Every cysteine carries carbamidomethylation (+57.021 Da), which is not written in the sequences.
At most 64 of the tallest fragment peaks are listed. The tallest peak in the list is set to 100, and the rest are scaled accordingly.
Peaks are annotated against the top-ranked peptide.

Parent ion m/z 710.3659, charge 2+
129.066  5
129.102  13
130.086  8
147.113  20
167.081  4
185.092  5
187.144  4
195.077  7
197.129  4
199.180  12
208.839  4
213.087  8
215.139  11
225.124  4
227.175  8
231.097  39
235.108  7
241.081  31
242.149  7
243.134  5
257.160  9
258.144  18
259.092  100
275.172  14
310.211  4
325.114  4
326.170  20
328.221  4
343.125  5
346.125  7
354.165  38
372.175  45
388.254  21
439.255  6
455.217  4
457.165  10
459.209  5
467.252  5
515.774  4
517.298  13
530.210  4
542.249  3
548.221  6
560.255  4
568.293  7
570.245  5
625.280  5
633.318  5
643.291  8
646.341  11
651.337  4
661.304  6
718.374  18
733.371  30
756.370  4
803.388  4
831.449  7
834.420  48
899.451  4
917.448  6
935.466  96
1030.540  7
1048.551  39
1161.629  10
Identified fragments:
* 147.113 = y1
* 275.172 = y2
* 388.254 = y3
* 517.298 = y4
* 646.341 = y5
* 733.371 = y6
* 834.420 = y7
* 935.466 = y8
* 1048.551 = y9
* 1161.629 = y10
* 259.092 = b2
* 372.175 = b3
* 129.102 = y1-H2O
* 130.086 = y1-NH3
* 257.160 = y2-H2O
* 258.144 = y2-NH3
* 917.448 = y8-H2O
* 1030.540 = y9-H2O
* 515.774 = y9-H2O²⁺
* 241.081 = b2-H2O
* 354.165 = b3-H2O
* 467.252 = b4-H2O
* 568.293 = b5-H2O
* 756.370 = b7-H2O
* 231.097 = a2
* 187.144 = LT-CO internal
* 197.129 = LT-H2O internal
* 199.180 = LL-CO internal
* 215.139 = LT internal
* 225.124 = EL-H2O internal
* 227.175 = LL internal
* 242.149 = LQ internal
* 243.134 = EL internal
* 310.211 = LLT-H2O internal
* 328.221 = LLT internal
* 346.125 = SEE internal
* 459.209 = SEEL internal
What it could be:
#1 EELLTTSEELQK (0.99)
Mods: none | Monoisotopic mass: 1418.7141 Da | Explained intensity: 81% | Bond coverage: 10 of 11 | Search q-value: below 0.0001 | Neutral mass: 1418.717 Da | Order taken from the database: none

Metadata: Digestion: trypsin. The measurements used Q Exactive as the mass spectrometer and HCD for fragmentation.